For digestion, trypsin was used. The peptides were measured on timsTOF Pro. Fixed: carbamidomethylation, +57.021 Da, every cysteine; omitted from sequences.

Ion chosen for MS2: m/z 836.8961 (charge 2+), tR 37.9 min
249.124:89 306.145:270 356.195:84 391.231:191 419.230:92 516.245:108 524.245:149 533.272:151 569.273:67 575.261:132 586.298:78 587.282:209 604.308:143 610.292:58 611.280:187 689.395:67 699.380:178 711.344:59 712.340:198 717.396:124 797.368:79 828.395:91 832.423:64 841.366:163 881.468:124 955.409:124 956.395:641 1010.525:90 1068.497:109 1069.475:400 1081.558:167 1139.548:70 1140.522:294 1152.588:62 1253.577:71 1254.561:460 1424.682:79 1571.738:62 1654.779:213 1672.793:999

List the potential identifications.
TFGINALDETSGYQ[+0.9840]R
Confidence: fairly confident, 95%

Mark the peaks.
precursor 1672.793
y8 956.395
y11 1254.561
y9 1069.475
y10 1140.522
b3 306.145
b6-NH3 587.282
y5 611.280
b7-H2O 699.380
y7 841.366
b5 533.272
y4 524.245
b6 604.308
b7 717.396
b5-NH3 516.245
b4 419.230
b2 249.124
int. GINA 356.195
y13 1424.682
b6-H2O 586.298
a7 689.395
b8 832.423
y14 1571.738

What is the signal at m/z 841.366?
You are looking at y7 at m/z 841.366, which corresponds to the last 7 residues (ETSGYQR), charge 1+.

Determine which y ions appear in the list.
y4, y5, y7, y8, y9, y10, y11, y13 and y14.